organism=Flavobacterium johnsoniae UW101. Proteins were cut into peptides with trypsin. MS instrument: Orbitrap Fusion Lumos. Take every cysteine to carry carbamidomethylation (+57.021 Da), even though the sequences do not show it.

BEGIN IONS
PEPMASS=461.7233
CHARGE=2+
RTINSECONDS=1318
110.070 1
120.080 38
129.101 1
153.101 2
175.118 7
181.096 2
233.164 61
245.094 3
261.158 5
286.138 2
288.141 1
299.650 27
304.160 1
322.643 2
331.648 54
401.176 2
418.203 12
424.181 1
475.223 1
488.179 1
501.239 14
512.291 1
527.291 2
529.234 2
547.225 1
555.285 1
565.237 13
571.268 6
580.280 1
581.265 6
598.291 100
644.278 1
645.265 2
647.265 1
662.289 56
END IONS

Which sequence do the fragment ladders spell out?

Precursor m/z 461.7233 at 2+ works out to 921.432 Da neutral mass.

From the C-terminus, the y series, with water plus one proton (19.018) as its origin:
y1 175.118: +156.100 = R
y2 304.160: +129.042 = E
y3 418.203: +114.043 = N
y4 565.237: +147.034 = M(+15.99)
y5 662.289: +97.052 = P
Final y -> MH+: 260.15 = a gap that could be F + L/I

Together the steps give (260.15 Da)PM[+15.9949]NER, with each open stretch written as its mass.

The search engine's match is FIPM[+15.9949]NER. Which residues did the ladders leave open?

260.15 = FI (calculated 260.152)
Calculated mass 921.438 Da; observed 921.432 Da.

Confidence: firm
Ion assignments: 120.080 -> Imm-F, 175.118 -> y1, 233.164 -> a2, 245.094 -> internal-PM[+15.9949], 261.158 -> b2, 299.650 -> y5-CH4SO(2+), 304.160 -> y2, 322.643 -> y5-H2O(2+), 331.648 -> y5(2+), 401.176 -> y3-NH3, 418.203 -> y3, 488.179 -> internal-PM[+15.9949]NE, 501.239 -> y4-CH4SO, 547.225 -> y4-H2O, 565.237 -> y4, 598.291 -> y5-CH4SO, 644.278 -> y5-H2O, 645.265 -> y5-NH3, 662.289 -> y5